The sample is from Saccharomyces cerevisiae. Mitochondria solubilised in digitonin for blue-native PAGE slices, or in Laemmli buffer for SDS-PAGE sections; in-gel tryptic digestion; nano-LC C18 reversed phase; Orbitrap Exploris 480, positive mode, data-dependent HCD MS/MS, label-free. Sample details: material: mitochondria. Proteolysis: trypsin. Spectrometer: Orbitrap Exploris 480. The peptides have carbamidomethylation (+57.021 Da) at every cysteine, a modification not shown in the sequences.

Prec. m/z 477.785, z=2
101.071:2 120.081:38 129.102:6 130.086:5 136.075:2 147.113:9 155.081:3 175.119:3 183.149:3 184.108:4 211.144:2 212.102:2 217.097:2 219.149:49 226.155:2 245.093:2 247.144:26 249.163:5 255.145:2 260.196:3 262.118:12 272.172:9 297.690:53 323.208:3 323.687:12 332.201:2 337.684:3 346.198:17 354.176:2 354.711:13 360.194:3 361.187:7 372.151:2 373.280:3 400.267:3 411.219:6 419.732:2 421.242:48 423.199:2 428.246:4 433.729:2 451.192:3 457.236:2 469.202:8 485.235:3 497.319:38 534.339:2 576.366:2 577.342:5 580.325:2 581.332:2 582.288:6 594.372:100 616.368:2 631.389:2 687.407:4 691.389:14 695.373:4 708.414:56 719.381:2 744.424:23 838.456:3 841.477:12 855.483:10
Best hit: IPGAQDIIK
Conf.: 0.99
Not ruled out: none
Modified residues: none
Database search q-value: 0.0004
Order taken from the database: Q5-D6
Annotated peaks:
101.071 2 immonium Q
120.081 38 ?
129.102 6 y1-H2O
130.086 5 y1-NH3
136.075 2 ?
147.113 9 y1
155.081 3 ?
175.119 3 ?
183.149 3 a2
184.108 4 ?
211.144 2 b2
212.102 2 ?
217.097 2 ?
219.149 49 ?
226.155 2 ?
245.093 2 ?
247.144 26 ?
249.163 5 ?
255.145 2 ?
260.196 3 y2
262.118 12 ?
272.172 9 ?
297.690 53 ?
323.208 3 ?
323.687 12 ?
332.201 2 ?
337.684 3 ?
346.198 17 ?
354.176 2 ?
354.711 13 ?
360.194 3 ?
361.187 7 ?
372.151 2 ?
373.280 3 y3
400.267 3 ?
411.219 6 ?
419.732 2 ?
421.242 48 y8++
423.199 2 ?
428.246 4 ?
433.729 2 ?
451.192 3 ?
457.236 2 ?
469.202 8 ?
485.235 3 ?
497.319 38 ?
534.339 2 ?
576.366 2 ?
577.342 5 ?
580.325 2 ?
581.332 2 ?
582.288 6 b6
594.372 100 ?
616.368 2 y5
631.389 2 ?
687.407 4 y6
691.389 14 ?
695.373 4 b7
708.414 56 ?
719.381 2 ?
744.424 23 y7
838.456 3 ?
841.477 12 y8
855.483 10 ?